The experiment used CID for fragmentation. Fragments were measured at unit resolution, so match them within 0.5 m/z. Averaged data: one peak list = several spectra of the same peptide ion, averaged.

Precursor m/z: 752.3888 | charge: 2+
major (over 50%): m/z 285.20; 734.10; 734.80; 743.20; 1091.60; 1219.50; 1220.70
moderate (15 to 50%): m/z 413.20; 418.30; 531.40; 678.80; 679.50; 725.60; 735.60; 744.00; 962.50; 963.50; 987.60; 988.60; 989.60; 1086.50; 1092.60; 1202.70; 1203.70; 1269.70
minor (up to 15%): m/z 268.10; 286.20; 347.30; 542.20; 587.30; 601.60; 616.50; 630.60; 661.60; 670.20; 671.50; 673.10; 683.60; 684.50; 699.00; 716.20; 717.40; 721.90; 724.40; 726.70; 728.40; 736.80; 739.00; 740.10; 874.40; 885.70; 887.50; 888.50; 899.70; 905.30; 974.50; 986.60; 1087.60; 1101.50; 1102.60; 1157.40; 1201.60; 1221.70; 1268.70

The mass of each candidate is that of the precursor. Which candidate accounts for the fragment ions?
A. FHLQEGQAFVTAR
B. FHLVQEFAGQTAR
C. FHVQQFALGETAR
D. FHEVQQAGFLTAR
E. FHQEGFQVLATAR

Result: E, FHQEGFQVLATAR. The b and y ion matches total 5 for A, 5 for B, 6 for C, 6 for D and 15 for E.

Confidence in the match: 99%
Peaks accounted for: b2 at 285.20 | y3 at 347.30 | b3 at 413.20 | y4 at 418.30 | y5 at 531.40 | b4 at 542.20 | y6 at 630.60 | b6-H2O at 728.40 | precursor-H2O(2+) at 743.20 | b7 at 874.40 | y8-H2O at 887.50 | y9 at 962.50 | y9 isotope at 963.50 | b9 at 1086.50 | b9 isotope at 1087.60 | y10 at 1091.60 | y10 isotope at 1092.60 | b10 at 1157.40 | y11-H2O at 1201.60 | y11 at 1219.50 | y11 isotope at 1220.70